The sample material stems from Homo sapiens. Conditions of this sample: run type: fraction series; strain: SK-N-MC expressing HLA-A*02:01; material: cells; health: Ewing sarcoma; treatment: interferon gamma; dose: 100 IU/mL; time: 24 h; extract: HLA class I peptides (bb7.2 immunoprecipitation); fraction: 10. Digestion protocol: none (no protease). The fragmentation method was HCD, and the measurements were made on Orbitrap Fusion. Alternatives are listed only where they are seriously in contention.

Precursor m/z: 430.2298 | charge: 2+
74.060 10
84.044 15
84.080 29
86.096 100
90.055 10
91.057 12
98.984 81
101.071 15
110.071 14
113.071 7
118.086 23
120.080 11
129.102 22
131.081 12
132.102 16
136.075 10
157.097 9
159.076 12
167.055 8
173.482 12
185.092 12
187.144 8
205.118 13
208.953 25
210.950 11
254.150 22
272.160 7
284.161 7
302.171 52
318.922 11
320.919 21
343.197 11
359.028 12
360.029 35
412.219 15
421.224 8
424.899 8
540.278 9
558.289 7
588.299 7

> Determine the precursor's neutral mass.
(m/z − 1.00728) × 2 = 858.445 Da.

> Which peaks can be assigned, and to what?
118.086 [y1 +V], 205.118 [y2 +S], 302.171 [y3 +P], 588.299 [y6 +ASQ], 159.076 [b2 +GT], 272.160 [b3 +I], 343.197 [b4 +A], 558.289 [b6 +SQ], 284.161 [y3-18], 254.150 [b3-18], 412.219 [b5-18], 540.278 [b6-18], 131.081 [a2], 421.224 [precursor-18^2], 157.097 [int(PS-28)], 185.092 [int(PS)], 74.060 [imm. T], 84.044 [imm. Q-17], 86.096 [imm. L/I], 101.071 [imm. Q]

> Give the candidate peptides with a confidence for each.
{"GTIASQPSV": "confident, 99%"}

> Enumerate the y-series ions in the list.
y1, y2, y3 and y6.

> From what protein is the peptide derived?
Zinc finger protein 148 (ZNF148, Q9UQR1), residues 492 to 500.